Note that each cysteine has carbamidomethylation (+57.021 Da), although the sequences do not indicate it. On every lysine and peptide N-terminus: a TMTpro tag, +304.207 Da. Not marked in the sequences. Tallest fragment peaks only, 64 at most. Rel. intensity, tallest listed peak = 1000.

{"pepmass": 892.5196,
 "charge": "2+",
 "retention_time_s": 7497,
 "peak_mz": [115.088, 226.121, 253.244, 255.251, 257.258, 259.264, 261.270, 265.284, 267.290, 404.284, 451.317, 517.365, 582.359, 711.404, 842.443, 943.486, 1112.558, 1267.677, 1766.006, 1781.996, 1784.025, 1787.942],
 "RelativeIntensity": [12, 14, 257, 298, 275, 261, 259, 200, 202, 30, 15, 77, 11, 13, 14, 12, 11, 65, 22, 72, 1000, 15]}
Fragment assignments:
| m/z | ion |
|---|---|
| 404.284 | b1 |
| 451.317 | y1 |
| 517.365 | b2 |
| 582.359 | y2 |
| 711.404 | y3 |
| 842.443 | y4 |
| 943.486 | y5 |
| 1267.677 | y8 |
| 1784.025 | precursor |
Peptide matches:
1. VIPQVTMEMK (90%)
Modifications: only the fixed ones
Chemical formula: C67[13C]14H140N14[15N]4O21S2
Monoisotopic mass: 1783.0233 Da
Error: +0.8 ppm
Share of listed intensity explained: 39%
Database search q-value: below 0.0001
Taxon: Cricetulus griseus
Order not fixed by the main ion series: P3-V5

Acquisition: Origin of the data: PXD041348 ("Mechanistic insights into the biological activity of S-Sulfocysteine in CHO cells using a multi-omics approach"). The sample comes from Cricetulus griseus. Recorded for this sample: run type: fraction series; strain: CHO-K1 GS; material: cells; extract: tryptic peptides, high pH reversed-phase fraction; fraction: fraction 4. The digesting enzyme was trypsin. Spectra from timsTOF Pro.